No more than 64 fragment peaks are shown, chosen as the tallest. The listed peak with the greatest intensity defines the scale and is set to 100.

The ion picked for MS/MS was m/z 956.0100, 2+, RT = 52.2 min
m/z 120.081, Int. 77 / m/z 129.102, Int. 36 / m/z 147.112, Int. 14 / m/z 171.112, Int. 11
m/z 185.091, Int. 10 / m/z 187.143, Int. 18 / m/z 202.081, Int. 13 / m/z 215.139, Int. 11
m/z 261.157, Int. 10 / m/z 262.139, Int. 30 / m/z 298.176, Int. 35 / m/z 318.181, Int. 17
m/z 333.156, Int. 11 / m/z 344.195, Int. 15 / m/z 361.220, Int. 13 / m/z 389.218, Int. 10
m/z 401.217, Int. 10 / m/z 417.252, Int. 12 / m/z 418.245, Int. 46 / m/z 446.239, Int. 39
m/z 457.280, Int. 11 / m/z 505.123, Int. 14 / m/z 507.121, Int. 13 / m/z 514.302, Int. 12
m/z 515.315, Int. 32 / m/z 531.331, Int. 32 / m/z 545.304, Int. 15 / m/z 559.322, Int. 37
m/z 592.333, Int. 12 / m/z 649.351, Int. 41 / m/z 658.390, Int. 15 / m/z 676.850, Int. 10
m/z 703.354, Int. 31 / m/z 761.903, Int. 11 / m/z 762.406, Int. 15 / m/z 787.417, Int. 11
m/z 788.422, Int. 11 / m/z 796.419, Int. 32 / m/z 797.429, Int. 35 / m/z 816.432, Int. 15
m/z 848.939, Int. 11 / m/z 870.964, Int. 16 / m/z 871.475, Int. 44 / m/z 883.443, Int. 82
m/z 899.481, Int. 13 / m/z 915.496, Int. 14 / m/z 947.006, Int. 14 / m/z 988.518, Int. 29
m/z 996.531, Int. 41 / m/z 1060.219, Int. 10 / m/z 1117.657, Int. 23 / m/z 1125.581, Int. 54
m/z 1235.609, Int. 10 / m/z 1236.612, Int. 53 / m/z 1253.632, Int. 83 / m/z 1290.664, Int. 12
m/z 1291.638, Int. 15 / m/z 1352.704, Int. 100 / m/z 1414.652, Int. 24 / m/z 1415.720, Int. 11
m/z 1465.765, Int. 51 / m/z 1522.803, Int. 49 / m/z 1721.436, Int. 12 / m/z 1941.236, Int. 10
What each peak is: y12 = 1352.704 | y11 = 1253.632 | y8 = 883.443 | F immonium = 120.081 | y10 = 1125.581 | y11-NH3 = 1236.612 | y13 = 1465.765 | y14 = 1522.803 | a5 = 418.245 | y6 = 649.351 | y9 = 996.531 | b5 = 446.239 | b6 = 559.322 | y1-H2O = 129.102 | y15^2 = 797.429 | y7 = 796.419 | a6 = 531.331 | y2 = 262.139 | b3 = 318.181 | y16^2 = 870.964 | b7 = 658.390 | b16-H2O^2 = 816.432 | y14^2 M+1 = 762.406 | y1 = 147.112 | precursor-H2O^2 = 947.006 | b9 = 915.496 | y17^2 = 899.481 | a4 = 361.220 | y5 = 592.333 | b2 = 171.112 | int GFAG = 333.156 | y15-H2O^2 = 788.422 | y14^2 = 761.903 | y11-H2O = 1235.609 | y12^2 = 676.850 | b4 = 389.218
Candidates:
- LGFAGLVQEISFGTTKDK (99%)
Modified residues: none; Formula: C87H139N21O27; Monoisotopic mass: 1910.0149 Da; Share of listed intensity explained: 71%; Bonds covered: 15 of 17; Organism: Homo sapiens; Precursor neutral mass: 1910.005 Da; Order not fixed by the main ion series: T14-K16

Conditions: The material is from Homo sapiens. Proteolysis: trypsin. Ions fragmented via HCD.